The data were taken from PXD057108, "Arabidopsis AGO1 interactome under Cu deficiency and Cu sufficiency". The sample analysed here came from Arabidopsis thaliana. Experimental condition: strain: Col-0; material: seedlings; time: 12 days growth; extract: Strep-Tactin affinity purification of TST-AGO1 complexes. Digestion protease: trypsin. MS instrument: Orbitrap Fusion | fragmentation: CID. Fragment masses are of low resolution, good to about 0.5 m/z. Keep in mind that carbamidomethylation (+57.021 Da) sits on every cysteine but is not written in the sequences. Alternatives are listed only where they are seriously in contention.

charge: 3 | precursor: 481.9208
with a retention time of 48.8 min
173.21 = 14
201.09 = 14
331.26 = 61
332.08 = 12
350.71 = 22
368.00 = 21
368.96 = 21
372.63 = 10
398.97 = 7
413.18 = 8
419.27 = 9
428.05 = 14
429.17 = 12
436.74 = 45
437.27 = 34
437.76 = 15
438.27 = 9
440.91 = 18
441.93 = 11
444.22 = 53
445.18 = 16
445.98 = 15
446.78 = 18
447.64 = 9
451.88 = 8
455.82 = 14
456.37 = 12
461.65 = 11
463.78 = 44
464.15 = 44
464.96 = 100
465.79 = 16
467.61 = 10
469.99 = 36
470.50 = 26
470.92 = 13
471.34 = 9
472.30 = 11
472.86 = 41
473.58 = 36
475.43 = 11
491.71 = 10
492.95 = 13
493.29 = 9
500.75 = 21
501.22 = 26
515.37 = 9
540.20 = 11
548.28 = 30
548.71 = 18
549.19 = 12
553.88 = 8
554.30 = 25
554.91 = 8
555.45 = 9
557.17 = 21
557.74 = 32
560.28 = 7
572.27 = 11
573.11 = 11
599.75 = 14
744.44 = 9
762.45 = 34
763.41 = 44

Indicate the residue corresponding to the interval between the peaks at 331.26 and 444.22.
The difference is 112.96, which corresponds to leucine or isoleucine (L/I), residue mass 113.08.

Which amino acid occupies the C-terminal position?
The residue is arginine (R).

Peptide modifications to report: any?
No reportable modification.

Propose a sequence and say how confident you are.
ESELIQDNALGVR
Probability: 0.99

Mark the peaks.
331.26: y3; 444.22: y4; 515.37: y5; 744.44: y7; 372.63: y7^2; 436.74: y8^2; 493.29: y9^2; 572.27: b5; 350.71: b6^2; 500.75: b9^2; 557.74: b10^2; 554.30: b5-H2O; 398.97: b7-H2O^2; 445.18: y4 13C

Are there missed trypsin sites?
Zero.